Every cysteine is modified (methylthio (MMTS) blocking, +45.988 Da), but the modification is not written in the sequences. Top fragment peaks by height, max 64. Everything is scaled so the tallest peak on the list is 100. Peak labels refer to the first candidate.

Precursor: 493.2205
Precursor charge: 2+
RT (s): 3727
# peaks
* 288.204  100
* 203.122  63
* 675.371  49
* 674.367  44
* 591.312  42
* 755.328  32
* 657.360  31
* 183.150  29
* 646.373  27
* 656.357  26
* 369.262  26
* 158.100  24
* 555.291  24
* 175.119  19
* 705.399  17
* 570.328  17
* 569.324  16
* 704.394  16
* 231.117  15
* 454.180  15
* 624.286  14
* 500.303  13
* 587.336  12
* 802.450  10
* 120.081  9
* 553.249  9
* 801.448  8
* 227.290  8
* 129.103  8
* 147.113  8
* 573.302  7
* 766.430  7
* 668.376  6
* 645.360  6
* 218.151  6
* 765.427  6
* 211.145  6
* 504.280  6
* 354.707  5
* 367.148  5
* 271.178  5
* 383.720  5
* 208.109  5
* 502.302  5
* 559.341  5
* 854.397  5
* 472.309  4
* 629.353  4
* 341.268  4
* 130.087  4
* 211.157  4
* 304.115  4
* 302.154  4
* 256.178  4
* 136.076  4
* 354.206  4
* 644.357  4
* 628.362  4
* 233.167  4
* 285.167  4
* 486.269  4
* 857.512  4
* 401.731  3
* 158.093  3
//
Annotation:
- y1 +K, 147.113
- y2 +A, 218.151
- y3 +C, 367.148
- y4 +S, 454.180
- y5 +V, 553.249
- y6 +A, 624.286
- y7 +M, 755.328
- y8 +V, 854.397
- b2 +MV, 231.117
- y1-18, 129.103
- y1-17, 130.087
- a2, 203.122
Best match: MVMAVSCAK, probability 0.99
Formula: C39H72N10O11S4
Monoisotopic mass: 984.4265 Da
Precursor error: -0.0 ppm
Share of listed intensity explained: 21%
Cleavages seen: 8 of 8

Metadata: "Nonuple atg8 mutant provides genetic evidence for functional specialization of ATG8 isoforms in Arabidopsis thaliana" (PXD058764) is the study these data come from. The analysed material came from Arabidopsis thaliana. Conditions of this sample: strain: Col-0; material: seedlings, 7-day-old; extract: streptavidin pull-down of biotinylated proteins, on-bead trypsin digest. The digest was prepared with trypsin. For these measurements the instrument was Orbitrap Exploris 480 and fragmentation was done by HCD.